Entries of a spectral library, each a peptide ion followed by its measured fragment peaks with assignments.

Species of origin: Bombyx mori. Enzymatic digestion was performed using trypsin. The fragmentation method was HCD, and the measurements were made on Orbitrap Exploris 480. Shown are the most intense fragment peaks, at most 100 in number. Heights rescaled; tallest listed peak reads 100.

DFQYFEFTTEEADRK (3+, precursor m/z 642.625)
158.093 [8]
159.092 [8]
165.102 [5]
172.076 [3]
175.087 [14]
175.119 [6]
183.150 [3]
185.092 [3]
186.089 [8]
190.087 [4]
198.124 [8]
199.181 [43]
212.104 [3]
217.098 [6]
218.081 [3]
226.119 [28]
227.176 [11]
228.276 [5]
231.113 [4]
235.108 [100] a2
242.151 [3]
245.092 [5] b2-H2O
246.124 [4]
247.108 [9]
248.161 [4]
249.124 [14]
250.121 [3]
258.145 [4]
259.109 [6]
263.102 [15] b2
264.136 [10]
274.120 [4]
276.131 [14]
277.119 [22]
280.130 [5]
283.144 [24]
288.102 [6]
292.130 [4]
303.214 [15] y2
311.139 [13]
314.147 [5]
339.204 [8]
351.135 [12]
362.171 [3]
368.162 [6]
391.164 [9] b3
418.244 [3] y3
422.172 [7] internal-YFE-H2O
424.710 [3] y7++
440.185 [7] internal-YFE
462.241 [8]
467.263 [3]
471.738 [3]
489.279 [8] y4
520.761 [8]
529.271 [57]
529.374 [3]
548.768 [5] y9++
550.228 [3]
551.216 [5]
591.278 [7]
596.308 [8]
605.345 [4]
609.320 [4]
613.290 [5] y10++
618.322 [16] y5
686.828 [6] y11++
702.319 [4]
708.397 [4]
719.340 [9]
747.364 [15] y6
768.354 [3] y12++
768.857 [3] y12++ isotope
782.384 [5]
795.353 [3]
821.371 [5]
823.406 [9]
823.875 [6] y13-NH3++
824.395 [6]
830.394 [3] y7-H2O
832.419 [33]
848.412 [28] y7
883.439 [8]
911.426 [5]
943.459 [10]
949.460 [30] y8
960.479 [13]
968.443 [3]
970.482 [10]
971.500 [5]
996.510 [3]
1057.533 [41]
1078.512 [3] y9-H2O
1079.509 [4] y9-NH3
1081.527 [3]
1096.527 [24] y9
1207.560 [3] y10-H2O
1208.545 [3] y10-NH3
1225.570 [16] y10
1372.639 [10] y11
Est. probability: 99%

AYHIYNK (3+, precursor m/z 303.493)
101.006 [12]
102.055 [4]
103.054 [4]
104.053 [4]
104.982 [8]
110.062 [3]
110.071 [88] imm(H)
111.117 [23]
112.086 [5]
115.086 [4]
116.070 [8]
119.015 [6]
120.081 [100]
129.102 [76] y1-H2O
129.114 [5]
130.087 [32] y1-NH3
132.978 [21]
136.076 [90] imm(Y)
138.066 [5]
147.113 [35] y1
150.988 [43]
153.004 [5]
158.092 [4]
166.062 [18]
169.133 [4]
171.112 [4]
175.087 [5]
175.119 [40]
176.081 [4]
177.974 [7]
177.991 [3]
183.149 [5]
184.976 [33]
197.128 [3]
199.169 [6]
204.077 [3]
204.134 [9]
208.882 [4]
209.091 [8]
221.104 [13]
221.616 [8]
223.156 [24]
226.119 [21]
228.111 [7]
229.898 [3]
233.133 [3]
235.145 [3]
239.114 [4]
243.142 [3]
244.128 [8] y2-NH3
245.127 [7]
249.097 [7]
249.158 [6]
251.151 [20]
261.156 [23] y2
263.904 [4]
267.107 [5]
268.977 [7]
269.125 [4]
273.135 [16]
274.133 [3]
274.189 [14]
277.152 [5]
280.867 [5]
284.102 [18]
285.008 [4]
285.852 [4]
286.149 [9]
287.146 [9]
301.130 [63]
312.178 [5]
320.166 [3]
337.686 [25] y5++
348.203 [3]
354.154 [5] b3-H2O
361.216 [4]
366.708 [3]
370.197 [3]
372.165 [4] b3
389.180 [3]
396.205 [7]
401.237 [4]
403.228 [5]
406.206 [8] y3-H2O
407.194 [3] y3-NH3
414.213 [24] internal-YHI
419.224 [5]
419.713 [3]
424.219 [22] y3
425.217 [6]
437.246 [4]
454.273 [4]
460.251 [22]
492.261 [5]
528.256 [3] internal-HIYN
537.305 [15] y4
591.334 [5]
613.396 [3]
633.278 [3]
674.363 [5] y5
Est. probability: 99%

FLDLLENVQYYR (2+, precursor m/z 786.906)
155.082 [3]
158.093 [4] y1-NH3
159.092 [18]
166.062 [17]
169.135 [3]
175.119 [26] y1
185.165 [16]
186.125 [3]
199.181 [12] internal-LL-CO
201.123 [16] internal-LD-CO
207.126 [11]
209.140 [5]
213.161 [5]
215.140 [3] internal-LE-CO
226.084 [3] internal-EN-H2O
227.176 [7] internal-LL
229.119 [19] internal-LD
233.165 [87] a2
235.120 [55]
237.130 [7]
243.136 [6] internal-LE
244.094 [7] internal-EN
245.130 [4]
254.152 [4]
261.160 [38] b2
292.130 [4] internal-QY
301.227 [3]
310.177 [14]
321.158 [6] y2-NH3
329.224 [3]
334.189 [7]
338.182 [10] y2
342.205 [19] internal-LDL
352.165 [4]
376.187 [100] b3
401.185 [4]
406.172 [3]
409.222 [5]
421.211 [4]
439.224 [3]
440.221 [3]
444.250 [6]
449.215 [9]
450.219 [11]
461.278 [10] a4
471.242 [4] internal-DLLE
489.274 [12] b4
501.247 [17] y3
552.304 [4]
574.361 [3]
602.348 [3]
612.285 [5]
629.306 [24] y4
631.329 [4]
631.840 [11]
632.341 [24]
679.866 [3]
680.365 [12]
680.866 [28]
684.357 [3]
694.342 [4]
710.364 [4]
728.376 [13] y5
730.388 [3]
807.423 [6]
816.436 [4]
825.390 [5] y6-NH3
842.417 [42] y6
873.448 [5]
881.482 [3]
909.512 [5]
910.516 [17]
911.515 [18]
921.507 [3]
953.461 [7]
954.446 [9]
971.461 [86] y7
1025.544 [7]
1026.544 [15]
1049.557 [5]
1050.545 [8]
1051.570 [5]
1067.529 [3]
1084.544 [65] y8
1124.610 [8]
1125.609 [16]
1126.616 [17]
1197.627 [20] y9
1214.624 [3]
1262.697 [4]
1263.662 [6]
1264.686 [3]
1294.653 [4] y10-H2O
1295.646 [6]
1312.657 [57] y10
1359.741 [3]
1360.724 [8]
1361.758 [3]
1425.750 [3] y11
1426.737 [4]
Est. probability: 99%